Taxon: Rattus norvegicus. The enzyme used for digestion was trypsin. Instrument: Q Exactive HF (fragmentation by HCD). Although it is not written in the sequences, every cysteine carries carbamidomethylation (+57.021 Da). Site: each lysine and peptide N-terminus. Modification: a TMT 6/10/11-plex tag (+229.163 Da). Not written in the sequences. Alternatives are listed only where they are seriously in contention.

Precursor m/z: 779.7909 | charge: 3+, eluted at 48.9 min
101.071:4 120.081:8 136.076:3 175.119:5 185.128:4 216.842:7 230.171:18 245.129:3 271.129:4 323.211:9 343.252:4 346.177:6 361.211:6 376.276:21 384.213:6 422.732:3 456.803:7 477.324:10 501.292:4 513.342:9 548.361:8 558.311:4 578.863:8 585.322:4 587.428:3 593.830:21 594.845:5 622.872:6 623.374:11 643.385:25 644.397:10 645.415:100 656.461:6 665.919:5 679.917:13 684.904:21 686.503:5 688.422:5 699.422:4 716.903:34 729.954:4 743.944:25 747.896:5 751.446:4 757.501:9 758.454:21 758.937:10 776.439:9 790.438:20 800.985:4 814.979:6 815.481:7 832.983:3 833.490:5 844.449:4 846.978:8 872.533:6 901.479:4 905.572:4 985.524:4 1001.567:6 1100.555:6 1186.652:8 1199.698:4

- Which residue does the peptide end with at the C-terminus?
  Lysine [K].

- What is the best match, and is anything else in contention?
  {"KVPELMEM(ox)FLPATK": 0.99}

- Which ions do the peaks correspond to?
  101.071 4 unknown
120.081 8 imm. F
136.076 3 unknown
175.119 5 unknown
185.128 4 unknown
216.842 7 unknown
230.171 18 tag ion
245.129 3 unknown
271.129 4 unknown
323.211 9 y4++
343.252 4 unknown
346.177 6 unknown
361.211 6 unknown
376.276 21 y1+
384.213 6 unknown
422.732 3 unknown
456.803 7 b4++
477.324 10 y2+
501.292 4 unknown
513.342 9 b5++
548.361 8 y3+
558.311 4 unknown
578.863 8 b6++
585.322 4 unknown
587.428 3 b1+
593.830 21 unknown
594.845 5 unknown
622.872 6 unknown
623.374 11 unknown
643.385 25 b7++
644.397 10 unknown
645.415 100 y4+
656.461 6 unknown
665.919 5 unknown
679.917 13 unknown
684.904 21 unknown
686.503 5 b2+
688.422 5 unknown
699.422 4 unknown
716.903 34 b8++
729.954 4 unknown
743.944 25 unknown
747.896 5 unknown
751.446 4 unknown
757.501 9 unknown
758.454 21 p-CH4SO+++
758.937 10 unknown
776.439 9 unknown
790.438 20 b9++
800.985 4 unknown
814.979 6 unknown
815.481 7 unknown
832.983 3 unknown
833.490 5 unknown
844.449 4 unknown
846.978 8 b10++
872.533 6 unknown
901.479 4 unknown
905.572 4 y6+
985.524 4 unknown
1001.567 6 unknown
1100.555 6 unknown
1186.652 8 unknown
1199.698 4 unknown

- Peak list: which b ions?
  b1, b2, b4, b5, b6, b7, b8, b9 and b10.

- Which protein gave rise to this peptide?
  AP-1 complex subunit gamma (Ap1g1, A0A8I5Y697), residues 195 to 208.